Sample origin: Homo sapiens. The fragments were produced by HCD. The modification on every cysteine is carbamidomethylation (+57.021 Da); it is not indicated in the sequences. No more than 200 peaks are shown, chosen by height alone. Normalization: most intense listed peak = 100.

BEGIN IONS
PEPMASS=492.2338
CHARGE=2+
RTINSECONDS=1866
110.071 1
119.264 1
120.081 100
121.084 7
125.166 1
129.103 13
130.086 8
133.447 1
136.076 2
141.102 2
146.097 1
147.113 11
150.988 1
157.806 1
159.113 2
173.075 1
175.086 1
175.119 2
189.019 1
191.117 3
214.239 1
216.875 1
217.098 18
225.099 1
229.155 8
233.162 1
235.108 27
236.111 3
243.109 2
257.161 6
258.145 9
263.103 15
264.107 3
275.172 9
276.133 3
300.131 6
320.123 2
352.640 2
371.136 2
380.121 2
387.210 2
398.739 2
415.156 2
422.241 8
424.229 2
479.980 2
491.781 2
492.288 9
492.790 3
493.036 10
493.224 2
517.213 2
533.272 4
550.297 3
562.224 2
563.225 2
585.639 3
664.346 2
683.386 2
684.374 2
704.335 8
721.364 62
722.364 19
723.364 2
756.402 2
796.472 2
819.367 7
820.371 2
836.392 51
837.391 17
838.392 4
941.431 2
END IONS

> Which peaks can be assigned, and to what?
imm(F) = 120.081 | imm(F) isotope = 121.084 | y1-H2O = 129.103 | y1-NH3 = 130.086 | y1 = 147.113 | a2 = 235.108 | a2 isotope = 236.111 | internal-NQ = 243.109 | y2-H2O = 257.161 | y2-NH3 = 258.145 | b2 = 263.103 | b2 isotope = 264.107 | y2 = 275.172 | internal-QF = 276.133 | internal-GNQ = 300.131 | b3 = 320.123 | internal-DGNQ = 415.156 | y3 = 422.241 | y4-NH3 = 533.272 | y4 = 550.297 | b5 = 562.224 | y5 = 664.346 | y6-NH3 = 704.335 | y6 = 721.364 | y6 isotope = 722.364 | y6 2nd isotope = 723.364 | y7-NH3 = 819.367 | y7-NH3 isotope = 820.371 | y7 = 836.392 | y7 isotope = 837.391 | y7 2nd isotope = 838.392

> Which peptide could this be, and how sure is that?
FDGNQFQK
Estimated confidence: 99%
Alternative assignments: n/a

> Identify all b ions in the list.
b2, b3 and b5.